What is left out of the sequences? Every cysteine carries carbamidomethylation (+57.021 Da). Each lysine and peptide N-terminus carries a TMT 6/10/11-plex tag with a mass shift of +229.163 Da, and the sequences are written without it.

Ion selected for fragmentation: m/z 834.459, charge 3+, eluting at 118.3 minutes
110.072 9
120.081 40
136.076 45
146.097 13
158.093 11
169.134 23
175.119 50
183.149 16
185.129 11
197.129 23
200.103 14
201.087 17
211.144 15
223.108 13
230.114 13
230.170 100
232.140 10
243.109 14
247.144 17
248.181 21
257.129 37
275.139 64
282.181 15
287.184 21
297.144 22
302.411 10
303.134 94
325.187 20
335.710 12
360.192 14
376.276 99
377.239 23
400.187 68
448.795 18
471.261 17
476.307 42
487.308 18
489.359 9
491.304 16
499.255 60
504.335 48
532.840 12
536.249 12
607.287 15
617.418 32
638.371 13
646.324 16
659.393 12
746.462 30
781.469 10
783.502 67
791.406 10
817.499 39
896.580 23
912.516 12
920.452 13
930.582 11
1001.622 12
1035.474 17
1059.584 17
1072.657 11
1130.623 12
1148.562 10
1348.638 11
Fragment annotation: 120.081 imm(F) | 158.093 y1-NH3 | 175.119 y1 | 230.114 internal-SAA | 230.170 cleaved tag | 377.239 b1 | 476.307 b2 | 536.249 y4 | 607.287 y5 | 783.502 b5 | 791.406 y7 | 896.580 b6 | 920.452 y8 | 1035.474 y9 | 1148.562 y10 | 1348.638 y12
Rank 1: FVPPLIVSAAEIDEALAMTER, 99%
Mods: only the fixed ones
Formula: C110[13C]4H186N25[15N]O34S
Intensity explained: 28%
Measured neutral mass: 2500.355 Da

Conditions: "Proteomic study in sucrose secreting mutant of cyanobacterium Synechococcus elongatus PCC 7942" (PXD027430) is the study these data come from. The sample under study is from Synechococcus elongatus PCC 7942 = FACHB-805. Recorded for this sample: strain: PCC 7942. Cleavage enzyme: trypsin. Note that the instrument was Q Exactive HF.